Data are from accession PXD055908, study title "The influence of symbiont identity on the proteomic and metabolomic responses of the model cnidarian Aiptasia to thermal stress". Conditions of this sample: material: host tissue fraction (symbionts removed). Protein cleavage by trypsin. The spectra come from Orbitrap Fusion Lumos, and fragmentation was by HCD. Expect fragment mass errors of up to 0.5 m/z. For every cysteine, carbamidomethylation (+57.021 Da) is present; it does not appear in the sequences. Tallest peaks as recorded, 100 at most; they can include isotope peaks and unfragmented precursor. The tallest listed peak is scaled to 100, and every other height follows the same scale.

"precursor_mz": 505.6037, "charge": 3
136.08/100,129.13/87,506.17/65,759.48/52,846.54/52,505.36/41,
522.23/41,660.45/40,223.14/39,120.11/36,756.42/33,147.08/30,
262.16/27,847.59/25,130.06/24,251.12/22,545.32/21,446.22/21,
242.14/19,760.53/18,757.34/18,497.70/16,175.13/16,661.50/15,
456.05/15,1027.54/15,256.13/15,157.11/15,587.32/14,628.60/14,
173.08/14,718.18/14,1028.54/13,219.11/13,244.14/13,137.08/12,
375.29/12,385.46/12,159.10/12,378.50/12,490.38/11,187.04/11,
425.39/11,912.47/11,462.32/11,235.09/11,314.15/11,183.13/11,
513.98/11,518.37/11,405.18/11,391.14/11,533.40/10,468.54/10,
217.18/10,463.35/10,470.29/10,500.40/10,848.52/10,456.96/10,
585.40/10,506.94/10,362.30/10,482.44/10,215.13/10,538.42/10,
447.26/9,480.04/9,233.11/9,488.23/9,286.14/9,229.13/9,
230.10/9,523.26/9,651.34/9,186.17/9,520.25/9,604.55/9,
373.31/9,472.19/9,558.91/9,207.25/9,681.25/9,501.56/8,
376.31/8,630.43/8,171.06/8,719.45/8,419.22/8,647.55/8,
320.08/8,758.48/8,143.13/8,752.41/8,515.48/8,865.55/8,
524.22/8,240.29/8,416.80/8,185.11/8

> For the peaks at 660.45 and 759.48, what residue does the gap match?
Here the gap is 99.03, a match for valine (V) with its residue mass of 99.07.

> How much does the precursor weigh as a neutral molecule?
Take the m/z, subtract 1.00728, multiply what remains by 3, and you get 1513.789 Da.

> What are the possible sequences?
#1 LKVFDGVPHPYDK - almost certain

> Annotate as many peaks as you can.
[(120.11, "imm. F"), (129.13, "y1-H2O"), (136.08, "imm. Y"), (147.08, "y1"), (242.14, "b2"), (244.14, "y2-H2O"), (262.16, "y2"), (470.29, "b4-H2O"), (522.23, "y4"), (523.26, "y4 iso1"), (585.40, "b5-H2O"), (660.45, "b6"), (661.50, "b6 iso1"), (756.42, "y6"), (757.34, "y6 iso1"), (759.48, "b7"), (760.53, "b7 iso1"), (912.47, "y8"), (1027.54, "y9")]

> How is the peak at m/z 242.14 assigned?
For m/z 242.14, the assignment is b2: the first 2 residues (LK), charge 1+.